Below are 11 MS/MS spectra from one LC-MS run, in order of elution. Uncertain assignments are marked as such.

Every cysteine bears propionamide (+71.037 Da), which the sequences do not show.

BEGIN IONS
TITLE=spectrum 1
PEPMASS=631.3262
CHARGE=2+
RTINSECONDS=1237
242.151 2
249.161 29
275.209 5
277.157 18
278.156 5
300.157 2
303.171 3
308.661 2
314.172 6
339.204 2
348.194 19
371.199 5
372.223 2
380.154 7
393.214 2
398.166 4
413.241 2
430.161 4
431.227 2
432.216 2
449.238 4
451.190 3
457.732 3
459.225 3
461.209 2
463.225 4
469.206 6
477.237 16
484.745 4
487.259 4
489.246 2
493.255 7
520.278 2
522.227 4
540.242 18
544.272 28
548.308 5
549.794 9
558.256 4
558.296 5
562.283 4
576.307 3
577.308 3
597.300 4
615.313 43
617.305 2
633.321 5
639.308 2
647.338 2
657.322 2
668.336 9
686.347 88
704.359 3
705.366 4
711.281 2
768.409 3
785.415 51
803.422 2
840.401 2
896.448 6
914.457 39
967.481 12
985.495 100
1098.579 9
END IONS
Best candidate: YLAEVAAGDD(-h2o)KK (moderate); alternatively YLAEVAAGD(-h2o)DKK (very weak)
Interpreted peaks (best match): 985.495 is y10, 686.347 is y7, 785.415 is y8, 615.313 is y6, 914.457 is y9, 249.161 is a2, 544.272 is y5, 348.194 is b3, 277.157 is b2, 477.237 is b4, 967.481 is y10-H2O, 668.336 is y7-H2O, 549.794 is y11++, 1098.579 is y11, 493.255 is y10++, 314.172 is internal-LAE, 896.448 is y9-H2O, 275.209 is y2, 558.296 is b5-H2O, 548.308 is a5, 398.166 is internal-GDD(-h2o)K, 484.745 is y10-NH3++, 487.259 is y4, 597.300 is y6-H2O, 449.238 is a4, 459.225 is b4-H2O, 576.307 is b5, 457.732 is y9++, 300.157 is internal-AEV, 372.223 is y3, 393.214 is y8++, 647.338 is b6, 413.241 is internal-LAEV, 242.151 is internal-VAA

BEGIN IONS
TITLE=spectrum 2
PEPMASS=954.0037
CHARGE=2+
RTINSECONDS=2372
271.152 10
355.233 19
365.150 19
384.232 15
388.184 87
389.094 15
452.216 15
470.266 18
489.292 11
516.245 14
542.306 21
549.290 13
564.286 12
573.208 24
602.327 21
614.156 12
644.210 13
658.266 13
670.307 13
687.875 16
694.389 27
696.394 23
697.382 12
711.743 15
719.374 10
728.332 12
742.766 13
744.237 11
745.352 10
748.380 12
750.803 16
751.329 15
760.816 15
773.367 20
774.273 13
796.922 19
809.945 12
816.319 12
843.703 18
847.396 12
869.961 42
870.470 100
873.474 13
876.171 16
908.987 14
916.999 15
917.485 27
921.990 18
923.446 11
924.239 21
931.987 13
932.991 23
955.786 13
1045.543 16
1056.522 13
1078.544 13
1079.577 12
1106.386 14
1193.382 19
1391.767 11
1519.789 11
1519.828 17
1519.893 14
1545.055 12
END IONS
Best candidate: TPALSPQRPLTTQQPQSG (moderate)
Interpreted peaks: 388.184 is y4, 696.394 is b13++, 470.266 is b5, 1519.828 is b14, 687.875 is b13-NH3++, 516.245 is y5, 1056.522 is y10, 728.332 is y7-NH3, 1391.767 is b13, 719.374 is y13++, 745.352 is y7

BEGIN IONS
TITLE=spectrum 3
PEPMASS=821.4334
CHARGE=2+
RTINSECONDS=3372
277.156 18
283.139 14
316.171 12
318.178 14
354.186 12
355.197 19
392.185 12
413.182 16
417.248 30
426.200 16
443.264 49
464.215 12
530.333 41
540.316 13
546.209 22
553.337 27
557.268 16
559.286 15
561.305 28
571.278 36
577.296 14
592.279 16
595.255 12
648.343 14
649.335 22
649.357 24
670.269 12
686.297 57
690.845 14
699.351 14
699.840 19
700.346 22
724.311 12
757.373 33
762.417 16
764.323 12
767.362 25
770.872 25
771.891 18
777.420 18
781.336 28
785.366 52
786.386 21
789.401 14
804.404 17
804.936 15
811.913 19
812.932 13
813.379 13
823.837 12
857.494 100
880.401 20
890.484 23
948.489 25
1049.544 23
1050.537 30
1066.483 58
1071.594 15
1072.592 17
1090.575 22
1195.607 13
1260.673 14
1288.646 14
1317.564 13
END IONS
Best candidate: (+26)-VKDSDDVPMVLVGNK (very weak)
Interpreted peaks: 857.494 is y8, 686.297 is b6, 785.366 is b7, 530.333 is y5, 571.278 is b5, 757.373 is a7, 417.248 is y4, 767.362 is b7-H2O, 1072.592 is y10 iso1, 1071.594 is y10, 318.178 is y3

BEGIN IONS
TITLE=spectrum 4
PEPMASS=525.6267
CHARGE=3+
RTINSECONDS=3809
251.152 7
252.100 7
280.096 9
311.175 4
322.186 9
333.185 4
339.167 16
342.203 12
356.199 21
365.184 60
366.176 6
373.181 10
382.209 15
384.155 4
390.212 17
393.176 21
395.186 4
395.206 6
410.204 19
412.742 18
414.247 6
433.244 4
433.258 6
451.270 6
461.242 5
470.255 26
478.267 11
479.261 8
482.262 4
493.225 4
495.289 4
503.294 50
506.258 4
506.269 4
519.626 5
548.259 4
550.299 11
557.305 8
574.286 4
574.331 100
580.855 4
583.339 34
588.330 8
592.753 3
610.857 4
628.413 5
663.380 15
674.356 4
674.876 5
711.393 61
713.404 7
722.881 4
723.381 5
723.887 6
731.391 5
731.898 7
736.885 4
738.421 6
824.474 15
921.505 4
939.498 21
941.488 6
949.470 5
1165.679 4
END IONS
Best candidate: LN(-nh3)QALLDLHALGSAR (weak); alternatively LNQ(-nh3)ALLDLHALGSAR (very weak)
Interpreted peaks (best match): 574.331 is y6, 711.393 is y7, 503.294 is y5, 583.339 is y11++, 470.255 is y9++, 393.176 is b4-NH3, 356.199 is y7++, 939.498 is y9, 410.204 is b4, 412.742 is y8++, 390.212 is y4, 339.167 is b3, 382.209 is a4, 824.474 is y8, 342.203 is internal-LLD, 373.181 is y4-NH3, 322.186 is internal-LHA, 479.261 is internal-LDLH, 557.305 is y6-NH3, 731.898 is y14++ iso1, 251.152 is internal-LH, 366.176 is internal-DLH, 723.887 is y14-NH3++ iso2, 723.381 is y14-NH3++ iso1, 731.391 is y14++, 519.626 is prec-H2O+++, 311.175 is a3, 722.881 is y14-NH3++, 1165.679 is y11, 506.258 is b5-NH3, 333.185 is y3

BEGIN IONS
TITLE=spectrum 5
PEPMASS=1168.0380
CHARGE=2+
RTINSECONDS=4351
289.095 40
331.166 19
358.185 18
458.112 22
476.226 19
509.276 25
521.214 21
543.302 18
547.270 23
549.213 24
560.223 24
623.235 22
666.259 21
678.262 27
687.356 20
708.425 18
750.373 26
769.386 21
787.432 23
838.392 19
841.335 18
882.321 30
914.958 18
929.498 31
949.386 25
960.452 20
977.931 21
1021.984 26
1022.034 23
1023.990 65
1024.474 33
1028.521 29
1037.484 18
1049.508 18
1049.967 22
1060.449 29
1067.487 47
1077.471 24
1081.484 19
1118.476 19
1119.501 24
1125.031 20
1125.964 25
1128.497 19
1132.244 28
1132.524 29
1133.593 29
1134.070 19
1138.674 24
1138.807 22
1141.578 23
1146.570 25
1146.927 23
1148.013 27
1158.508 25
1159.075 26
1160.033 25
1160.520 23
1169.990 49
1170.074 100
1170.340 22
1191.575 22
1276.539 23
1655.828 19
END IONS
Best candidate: CNPYMDSPQSIGFQATISAPH (weak)
Interpreted peaks: 1023.990 is y19++, 289.095 is b2, 882.321 is b7, 1028.521 is y10, 549.213 is b4, 1141.578 is y11, 1655.828 is y16

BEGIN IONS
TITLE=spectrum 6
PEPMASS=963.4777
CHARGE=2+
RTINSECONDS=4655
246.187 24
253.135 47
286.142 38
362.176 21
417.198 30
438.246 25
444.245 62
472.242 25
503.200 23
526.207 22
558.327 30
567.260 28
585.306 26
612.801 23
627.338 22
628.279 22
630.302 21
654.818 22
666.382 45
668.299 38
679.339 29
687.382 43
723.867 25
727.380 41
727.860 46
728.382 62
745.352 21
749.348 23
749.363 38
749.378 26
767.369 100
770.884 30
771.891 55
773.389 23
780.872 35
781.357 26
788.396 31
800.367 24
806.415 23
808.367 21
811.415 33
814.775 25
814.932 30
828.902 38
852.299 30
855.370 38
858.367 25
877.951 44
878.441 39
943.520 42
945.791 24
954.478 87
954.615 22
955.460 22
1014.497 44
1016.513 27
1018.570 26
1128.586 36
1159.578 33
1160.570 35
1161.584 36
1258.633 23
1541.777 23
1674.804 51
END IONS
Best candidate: LGDVSPTQ(deam)IDVSQFGSFK (weak); alternatively LGDVSPTQIDVSQFGSFK at M+1 (very weak)
Interpreted peaks (best match): 954.478 is prec-H2O++, 727.860 is y13++, 1014.497 is y9, 878.441 is y16++, 286.142 is b3, 679.339 is y12++, 585.306 is y5, 472.242 is b5, 1541.777 is y14

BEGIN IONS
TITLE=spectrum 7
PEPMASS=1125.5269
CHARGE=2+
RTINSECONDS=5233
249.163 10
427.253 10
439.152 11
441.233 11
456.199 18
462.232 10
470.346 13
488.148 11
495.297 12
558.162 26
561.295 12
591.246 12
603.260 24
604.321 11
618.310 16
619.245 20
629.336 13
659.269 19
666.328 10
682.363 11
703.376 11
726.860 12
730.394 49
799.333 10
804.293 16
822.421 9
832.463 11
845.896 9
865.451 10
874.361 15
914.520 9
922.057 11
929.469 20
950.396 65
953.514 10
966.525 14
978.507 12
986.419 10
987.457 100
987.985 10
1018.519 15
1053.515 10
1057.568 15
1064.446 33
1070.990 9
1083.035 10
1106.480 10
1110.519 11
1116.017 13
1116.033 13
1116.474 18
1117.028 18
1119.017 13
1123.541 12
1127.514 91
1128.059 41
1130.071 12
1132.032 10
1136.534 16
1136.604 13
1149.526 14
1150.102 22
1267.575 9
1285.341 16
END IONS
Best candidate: unassigned

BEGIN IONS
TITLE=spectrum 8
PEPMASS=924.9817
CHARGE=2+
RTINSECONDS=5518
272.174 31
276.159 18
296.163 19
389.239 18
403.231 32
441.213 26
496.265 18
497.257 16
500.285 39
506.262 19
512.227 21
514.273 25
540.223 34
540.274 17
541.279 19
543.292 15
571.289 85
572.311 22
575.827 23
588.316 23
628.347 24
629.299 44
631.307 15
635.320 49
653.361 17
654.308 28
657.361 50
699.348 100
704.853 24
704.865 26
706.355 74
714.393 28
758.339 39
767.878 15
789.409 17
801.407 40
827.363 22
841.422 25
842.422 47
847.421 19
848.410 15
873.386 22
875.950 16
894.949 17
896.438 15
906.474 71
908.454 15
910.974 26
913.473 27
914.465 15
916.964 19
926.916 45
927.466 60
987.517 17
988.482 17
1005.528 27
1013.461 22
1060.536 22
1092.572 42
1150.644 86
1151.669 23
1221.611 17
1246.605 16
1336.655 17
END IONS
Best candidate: VGGYILGEFGN(deam)LIAGDPR (weak)
Interpreted peaks: 272.174 is y2, 913.473 is y9, 628.347 is y6, 1060.536 is y10, 1221.611 is b12, 789.409 is b8, 497.257 is y5-H2O, 1246.605 is y12, 896.438 is y9-NH3

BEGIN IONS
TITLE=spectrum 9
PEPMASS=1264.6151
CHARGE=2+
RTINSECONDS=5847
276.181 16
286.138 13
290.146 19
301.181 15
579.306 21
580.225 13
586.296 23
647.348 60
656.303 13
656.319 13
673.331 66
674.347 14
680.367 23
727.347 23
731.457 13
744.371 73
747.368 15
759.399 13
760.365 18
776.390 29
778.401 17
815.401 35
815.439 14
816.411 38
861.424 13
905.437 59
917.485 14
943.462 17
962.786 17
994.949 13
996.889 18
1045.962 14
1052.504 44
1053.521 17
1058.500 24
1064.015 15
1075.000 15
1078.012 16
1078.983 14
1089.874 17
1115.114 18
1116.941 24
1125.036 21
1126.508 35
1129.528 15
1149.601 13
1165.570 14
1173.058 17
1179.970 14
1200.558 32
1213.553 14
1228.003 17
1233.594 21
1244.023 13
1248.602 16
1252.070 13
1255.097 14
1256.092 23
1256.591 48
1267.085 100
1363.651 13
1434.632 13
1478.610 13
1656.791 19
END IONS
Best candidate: LANM(ox)GGLAAGADAAYIFEEPFDIR (very strong)
PTMs: oxidation on M4
Interpreted peaks: 744.371 is b8, 673.331 is b7, 647.348 is y5, 905.437 is y7, 1256.591 is prec-NH3++ iso1, 1052.504 is y8, 815.401 is b9, 1200.558 is b14, 776.390 is y6, 1058.500 is b12, 680.367 is b8-CH4SO, 1256.092 is prec-NH3++, 727.347 is b8-NH3, 1656.791 is y14, 943.462 is b11, 1129.528 is b13, 1165.570 is y9, 1363.651 is b15, 656.303 is b7-NH3

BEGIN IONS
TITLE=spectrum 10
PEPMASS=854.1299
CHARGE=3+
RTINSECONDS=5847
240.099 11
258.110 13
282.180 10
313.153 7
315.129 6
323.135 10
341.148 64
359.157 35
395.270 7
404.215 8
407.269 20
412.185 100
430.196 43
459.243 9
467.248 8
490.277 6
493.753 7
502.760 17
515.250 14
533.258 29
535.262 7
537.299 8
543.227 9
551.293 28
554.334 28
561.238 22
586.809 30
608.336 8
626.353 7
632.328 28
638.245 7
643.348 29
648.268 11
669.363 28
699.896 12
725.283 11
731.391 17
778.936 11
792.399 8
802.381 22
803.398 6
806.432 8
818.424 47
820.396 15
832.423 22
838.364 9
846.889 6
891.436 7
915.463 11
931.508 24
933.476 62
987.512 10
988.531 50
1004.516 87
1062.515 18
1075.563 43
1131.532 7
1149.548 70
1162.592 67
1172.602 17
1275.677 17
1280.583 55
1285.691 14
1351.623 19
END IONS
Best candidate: AVDHINST(-h2o)IAPALISSGLSVVEQEK (very weak); alternatively AVDHINS(-h2o)TIAPALISSGLSVVEQEK (very weak); alternatively AVD(-h2o)HINSTIAPALISSGLSVVEQEK (very weak)
Interpreted peaks (best match): 1004.516 is b10, 1162.592 is y11, 933.476 is b9, 988.531 is y9, 818.424 is y7, 1075.563 is y10, 586.809 is b12++, 643.348 is b13++, 533.258 is y4, 632.328 is y5, 551.293 is b11++, 931.508 is y8, 802.381 is b8-H2O, 1172.602 is b12, 502.760 is b10++, 1275.677 is y12, 731.391 is y6, 820.396 is b8, 515.250 is y4-H2O, 1285.691 is b13, 258.110 is internal-EQ, 699.896 is b14++, 240.099 is internal-EQ-H2O, 915.463 is b9-H2O, 778.936 is y15++, 282.180 is internal-IAP, 404.215 is y3, 806.432 is b17-H2O++, 467.248 is b9++, 792.399 is a8, 493.753 is b10-H2O++

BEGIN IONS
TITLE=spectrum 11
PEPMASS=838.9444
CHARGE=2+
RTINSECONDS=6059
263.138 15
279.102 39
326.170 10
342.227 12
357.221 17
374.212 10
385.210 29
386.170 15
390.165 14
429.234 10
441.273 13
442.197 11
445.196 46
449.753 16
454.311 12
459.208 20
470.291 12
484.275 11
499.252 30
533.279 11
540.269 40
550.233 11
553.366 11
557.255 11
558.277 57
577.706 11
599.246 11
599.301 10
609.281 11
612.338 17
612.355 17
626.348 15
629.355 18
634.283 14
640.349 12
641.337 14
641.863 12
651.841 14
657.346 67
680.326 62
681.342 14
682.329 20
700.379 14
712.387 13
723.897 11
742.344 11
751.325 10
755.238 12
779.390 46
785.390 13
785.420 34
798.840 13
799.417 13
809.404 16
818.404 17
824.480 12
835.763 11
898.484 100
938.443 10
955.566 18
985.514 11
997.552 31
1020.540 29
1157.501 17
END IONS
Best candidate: SEVELVQIVIDGVNY (weak); alternatively SEVELVQLVIDGVNY (weak)
Interpreted peaks (best match): 898.484 is b8, 657.346 is b6, 680.326 is y6, 558.277 is b5, 445.196 is b4, 779.390 is y7, 540.269 is b5-H2O, 279.102 is y2-NH3, 997.552 is b9, 385.210 is internal-VIDG, 1020.540 is y9, 629.355 is a6, 386.170 is internal-DGVN, 785.390 is b7, 441.273 is internal-VELV

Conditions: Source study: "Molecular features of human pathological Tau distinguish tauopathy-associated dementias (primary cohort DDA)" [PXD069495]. The sample is from Homo sapiens. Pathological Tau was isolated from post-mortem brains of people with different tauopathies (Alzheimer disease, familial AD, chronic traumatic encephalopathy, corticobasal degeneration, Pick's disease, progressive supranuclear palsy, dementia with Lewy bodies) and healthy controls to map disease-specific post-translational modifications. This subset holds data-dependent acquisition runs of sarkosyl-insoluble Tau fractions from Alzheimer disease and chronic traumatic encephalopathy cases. Sample conditions: material: cerebral cortex; clinical group: chronic traumatic encephalopathy; extract: sarkosyl-insoluble fraction. The protein sample was treated with trypsin for digestion. The mass spectrometer used for acquisition was timsTOF Pro.